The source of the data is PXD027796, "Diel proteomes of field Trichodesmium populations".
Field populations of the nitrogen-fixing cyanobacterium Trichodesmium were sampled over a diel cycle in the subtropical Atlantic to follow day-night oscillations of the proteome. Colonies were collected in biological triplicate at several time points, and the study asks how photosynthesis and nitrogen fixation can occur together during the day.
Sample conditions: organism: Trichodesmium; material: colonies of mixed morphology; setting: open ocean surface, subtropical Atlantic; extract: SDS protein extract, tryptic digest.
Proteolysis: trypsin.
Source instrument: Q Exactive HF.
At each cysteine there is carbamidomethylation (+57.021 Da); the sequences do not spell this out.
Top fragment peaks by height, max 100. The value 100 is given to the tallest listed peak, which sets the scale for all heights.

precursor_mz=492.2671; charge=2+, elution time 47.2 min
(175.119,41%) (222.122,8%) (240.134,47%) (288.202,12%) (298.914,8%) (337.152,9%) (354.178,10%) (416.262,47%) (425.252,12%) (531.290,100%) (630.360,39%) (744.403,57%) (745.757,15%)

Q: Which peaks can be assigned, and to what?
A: 531.290 [y4+], 744.403 [y6+], 416.262 [y3+], 240.134 [b2+], 175.119 [y1+], 630.360 [y5+], 288.202 [y2+], 354.178 [b3+], 337.152 [b3-NH3+], 222.122 [b2-H2O+]

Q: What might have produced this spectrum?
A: (-17.03)-QKNVDQLR
Certainty: 99%

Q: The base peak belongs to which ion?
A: The signal at m/z 531.290 is annotated y4+: the last 4 residues (DQLR), charge 1+.